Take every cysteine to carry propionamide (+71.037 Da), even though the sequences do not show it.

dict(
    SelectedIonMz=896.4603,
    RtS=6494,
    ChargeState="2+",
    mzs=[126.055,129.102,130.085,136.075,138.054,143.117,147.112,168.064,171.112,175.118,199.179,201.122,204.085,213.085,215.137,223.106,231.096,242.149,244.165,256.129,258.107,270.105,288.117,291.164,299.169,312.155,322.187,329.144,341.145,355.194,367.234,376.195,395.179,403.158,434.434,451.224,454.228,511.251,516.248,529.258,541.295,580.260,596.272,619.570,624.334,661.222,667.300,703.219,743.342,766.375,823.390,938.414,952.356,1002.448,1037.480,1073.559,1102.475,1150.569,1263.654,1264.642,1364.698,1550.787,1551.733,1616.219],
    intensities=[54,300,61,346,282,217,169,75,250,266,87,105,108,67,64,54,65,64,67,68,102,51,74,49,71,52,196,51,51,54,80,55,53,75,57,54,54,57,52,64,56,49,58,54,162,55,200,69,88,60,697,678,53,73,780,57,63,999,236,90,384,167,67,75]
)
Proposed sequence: AVAGETILVDGVSEEFR 99%
PTMs: none; Monoisotopic mass: 1790.9050 Da; Share of listed intensity explained: 62%; Source protein: Tenascin-R (TNR, Q92752); Protein's organism: Homo sapiens; Neutral mass: 1790.906 Da; Specificity: one end was not made by the enzyme; Stretches of unproven order: A1-V2, S13-E14
Annotation:
1150.569	y10
1037.480	y9
823.390	y7
938.414	y8
1364.698	y12
175.118	y1
171.112	b2
1263.654	y11
143.117	a2
667.300	y5
322.187	y2
624.334	b7-H2O
258.107	int. AGE
288.117	int. GET
299.169	b4
213.085	int. ET-H2O
231.096	int. ET
215.137	int. TI
242.149	b3
529.258	b6
766.375	y6
511.251	b6-H2O
451.224	y3
270.105	int. GET-H2O

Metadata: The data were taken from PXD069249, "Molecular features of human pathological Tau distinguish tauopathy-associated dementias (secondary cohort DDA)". This one is from Homo sapiens. The sample: material: brain tissue, Brodmann area 39; extract: sarkosyl-insoluble fraction; clinical group: corticobasal degeneration. Digestion: trypsin. Fragmentation by HCD; spectra measured on Q Exactive HF.